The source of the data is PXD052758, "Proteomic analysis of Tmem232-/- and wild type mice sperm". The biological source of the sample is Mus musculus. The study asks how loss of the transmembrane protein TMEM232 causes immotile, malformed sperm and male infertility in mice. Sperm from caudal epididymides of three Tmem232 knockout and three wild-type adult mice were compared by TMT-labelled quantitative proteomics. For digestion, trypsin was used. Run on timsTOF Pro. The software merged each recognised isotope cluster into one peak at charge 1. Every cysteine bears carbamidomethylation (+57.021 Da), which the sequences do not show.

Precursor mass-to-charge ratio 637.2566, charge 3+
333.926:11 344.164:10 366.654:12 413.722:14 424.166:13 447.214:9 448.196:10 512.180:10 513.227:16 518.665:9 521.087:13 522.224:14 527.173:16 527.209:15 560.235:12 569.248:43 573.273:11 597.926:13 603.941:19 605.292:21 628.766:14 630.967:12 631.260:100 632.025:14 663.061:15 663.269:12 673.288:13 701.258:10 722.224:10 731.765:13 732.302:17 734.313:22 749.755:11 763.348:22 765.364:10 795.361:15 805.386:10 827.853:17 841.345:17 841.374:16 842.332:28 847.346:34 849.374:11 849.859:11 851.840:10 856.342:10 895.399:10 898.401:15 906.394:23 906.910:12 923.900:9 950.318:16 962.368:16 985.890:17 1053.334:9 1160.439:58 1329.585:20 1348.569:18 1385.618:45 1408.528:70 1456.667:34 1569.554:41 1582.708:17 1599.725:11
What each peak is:
* 631.260 = p-H2O^3
* 1408.528 = y11
* 1160.439 = b10-H2O
* 569.248 = y4
* 847.346 = y6
* 732.302 = y5
* 962.368 = y7
* 424.166 = y6^2
* 366.654 = y5^2
Putative peptide: EVLCHGHDDDYSFCR (90%)
Modified residues: only the fixed ones; Formula: C79H112N24O28S2; Calculated mass: 1908.7519 Da; Error: -2.1 ppm; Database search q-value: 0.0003; Species: Mus musculus; Observed mass: 1908.748 Da; Residues whose order the peaks leave open: E1-C4, H5-D8, S12-R15